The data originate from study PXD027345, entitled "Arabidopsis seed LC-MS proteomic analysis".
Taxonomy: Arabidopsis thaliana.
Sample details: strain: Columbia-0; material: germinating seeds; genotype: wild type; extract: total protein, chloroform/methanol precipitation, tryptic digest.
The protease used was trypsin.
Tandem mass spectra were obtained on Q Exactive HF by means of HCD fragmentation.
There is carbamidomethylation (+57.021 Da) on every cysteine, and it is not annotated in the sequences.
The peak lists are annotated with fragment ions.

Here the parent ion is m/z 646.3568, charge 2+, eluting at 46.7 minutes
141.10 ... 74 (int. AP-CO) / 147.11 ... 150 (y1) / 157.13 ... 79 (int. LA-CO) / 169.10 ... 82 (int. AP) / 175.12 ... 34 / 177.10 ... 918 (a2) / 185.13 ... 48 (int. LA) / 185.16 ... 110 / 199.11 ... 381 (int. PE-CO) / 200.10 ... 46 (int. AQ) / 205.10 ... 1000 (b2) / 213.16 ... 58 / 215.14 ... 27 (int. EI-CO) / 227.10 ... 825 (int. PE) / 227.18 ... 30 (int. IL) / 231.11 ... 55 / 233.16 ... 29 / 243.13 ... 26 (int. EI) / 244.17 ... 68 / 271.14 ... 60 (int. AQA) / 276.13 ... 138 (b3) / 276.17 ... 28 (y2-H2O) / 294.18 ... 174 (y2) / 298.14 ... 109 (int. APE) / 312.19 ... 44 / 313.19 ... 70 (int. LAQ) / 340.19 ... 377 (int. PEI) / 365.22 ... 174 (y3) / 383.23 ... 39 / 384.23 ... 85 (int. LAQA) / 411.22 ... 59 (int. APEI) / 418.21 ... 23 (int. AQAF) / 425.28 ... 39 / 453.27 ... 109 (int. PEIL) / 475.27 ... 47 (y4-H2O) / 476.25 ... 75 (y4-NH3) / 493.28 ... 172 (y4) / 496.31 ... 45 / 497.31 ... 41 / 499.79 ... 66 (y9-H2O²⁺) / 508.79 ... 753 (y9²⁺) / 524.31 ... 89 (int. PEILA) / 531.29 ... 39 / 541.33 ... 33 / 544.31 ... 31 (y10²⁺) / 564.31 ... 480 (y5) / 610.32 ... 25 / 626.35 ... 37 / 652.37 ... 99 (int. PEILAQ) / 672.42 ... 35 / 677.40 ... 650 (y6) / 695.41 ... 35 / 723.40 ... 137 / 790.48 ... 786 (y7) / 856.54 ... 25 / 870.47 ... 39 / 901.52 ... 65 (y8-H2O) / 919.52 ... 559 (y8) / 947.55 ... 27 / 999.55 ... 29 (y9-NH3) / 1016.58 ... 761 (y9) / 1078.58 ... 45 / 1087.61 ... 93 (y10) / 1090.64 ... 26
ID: GFAPEILAQAFK
Est. probability: 99%
Could also be: nothing close
Mods: none; Theoretical neutral mass: 1290.6972 Da; Explained intensity: 90%; Protein match: 12S seed storage protein CRB (CRB, P15456); Protein positions: 211-222; Protein's organism: Arabidopsis thaliana; Stretches of unproven order: G1-F2